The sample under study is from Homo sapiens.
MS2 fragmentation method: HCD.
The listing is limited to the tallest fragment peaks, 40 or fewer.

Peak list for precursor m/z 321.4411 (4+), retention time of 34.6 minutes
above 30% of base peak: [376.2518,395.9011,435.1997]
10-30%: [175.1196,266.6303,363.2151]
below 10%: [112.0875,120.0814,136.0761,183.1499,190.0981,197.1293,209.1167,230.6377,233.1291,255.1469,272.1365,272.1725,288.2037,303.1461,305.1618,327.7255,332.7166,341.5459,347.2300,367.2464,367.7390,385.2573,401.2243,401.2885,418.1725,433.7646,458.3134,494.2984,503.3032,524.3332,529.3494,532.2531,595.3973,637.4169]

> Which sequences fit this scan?
PYRDPLRIPR 0.99

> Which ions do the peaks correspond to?
175.12 is y1, 272.17 is y2, 385.26 is y3, 327.73 is y5^2, 376.25 is y6^2, 433.76 is y7^2, 341.55 is y8^3, 395.90 is y9^3, 209.12 is b3^2, 532.25 is b4, 266.63 is b4^2, 255.15 is y2-NH3, 367.25 is y3-H2O, 524.33 is y4-NH3, 637.42 is y5-NH3, 367.74 is y6-NH3^2, 503.30 is y8-NH3^2, 233.13 is a2, 272.14 is RD internal, 435.20 is YRD internal, 112.09 is immonium R-NH3, 136.08 is immonium Y